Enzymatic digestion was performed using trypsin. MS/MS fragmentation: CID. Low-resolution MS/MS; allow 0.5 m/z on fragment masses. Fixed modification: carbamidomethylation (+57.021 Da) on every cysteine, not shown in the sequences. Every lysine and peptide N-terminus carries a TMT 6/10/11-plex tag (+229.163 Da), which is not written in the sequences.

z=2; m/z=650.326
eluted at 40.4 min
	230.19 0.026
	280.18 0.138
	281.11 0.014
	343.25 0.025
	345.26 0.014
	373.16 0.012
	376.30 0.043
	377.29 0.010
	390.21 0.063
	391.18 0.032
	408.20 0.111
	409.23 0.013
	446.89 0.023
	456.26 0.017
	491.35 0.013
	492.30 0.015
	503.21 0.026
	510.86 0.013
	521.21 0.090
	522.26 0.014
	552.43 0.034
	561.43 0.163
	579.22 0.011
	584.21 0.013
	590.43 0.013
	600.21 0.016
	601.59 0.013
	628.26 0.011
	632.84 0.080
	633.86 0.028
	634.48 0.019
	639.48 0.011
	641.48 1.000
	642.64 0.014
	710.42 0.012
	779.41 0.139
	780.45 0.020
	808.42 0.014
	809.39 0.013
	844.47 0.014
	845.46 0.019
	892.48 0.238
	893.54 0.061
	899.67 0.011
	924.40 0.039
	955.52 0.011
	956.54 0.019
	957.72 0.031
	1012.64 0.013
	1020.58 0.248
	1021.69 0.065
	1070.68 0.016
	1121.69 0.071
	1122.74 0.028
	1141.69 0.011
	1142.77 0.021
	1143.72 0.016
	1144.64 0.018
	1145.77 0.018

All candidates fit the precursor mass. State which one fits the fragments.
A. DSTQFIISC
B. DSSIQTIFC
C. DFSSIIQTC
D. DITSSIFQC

Final answer: C, DFSSIIQTC.

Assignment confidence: 99%
Fragment matches: 280.18 y2; 408.20 y3; 521.21 y4; 779.41 b5; 892.48 b6; 1020.58 b7; 1121.69 b8; 390.21 y3-H2O; 503.21 y4-H2O; 561.43 b3-H2O; 641.48 prec-H2O++; 409.23 y3 iso1; 522.26 y4 iso1; 780.45 b5 iso1; 893.54 b6 iso1; 1021.69 b7 iso1; 1122.74 b8 iso1